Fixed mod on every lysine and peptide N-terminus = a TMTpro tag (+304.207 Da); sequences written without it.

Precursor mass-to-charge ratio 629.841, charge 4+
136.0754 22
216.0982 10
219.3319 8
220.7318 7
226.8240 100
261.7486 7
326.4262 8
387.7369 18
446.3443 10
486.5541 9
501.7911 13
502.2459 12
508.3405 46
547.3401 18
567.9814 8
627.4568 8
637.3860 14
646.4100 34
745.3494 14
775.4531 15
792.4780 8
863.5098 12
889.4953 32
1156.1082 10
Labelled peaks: 136.0754 immonium Y, 216.0982 internal SQ, 508.3405 y2, 547.3401 b2, 637.3860 y3, 646.4100 b3, 775.4531 b4, 889.4953 b5
First choice: ELVENLASQIEADYEGK - 0.90
PTMs: only the fixed ones | Chemical formula: C98[13C]14H180N22[15N]4O38 | Intensity explained: 43% | Backbone bonds with an ion: 6 of 16 | From protein: Hypoxanthine phosphoribosyltransferase (hprT, Q6MRG3) | Residues: 19-35 | Organism: Bdellovibrio bacteriovorus | Measured neutral mass: 2515.335 Da | Residues whose order the peaks leave open: E1-L2, L6-Y14, G16-K17

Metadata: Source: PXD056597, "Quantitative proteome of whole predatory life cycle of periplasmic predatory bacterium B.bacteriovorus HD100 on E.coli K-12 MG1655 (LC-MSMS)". Material from Bdellovibrio bacteriovorus HD100 was analysed. Sample conditions: strain: HD100 and K-12 MG1655; material: cell pellet; genotype: wild type; medium: Ca/HEPES buffer. Digestion enzyme: trypsin. Note that the instrument was Orbitrap Fusion Lumos.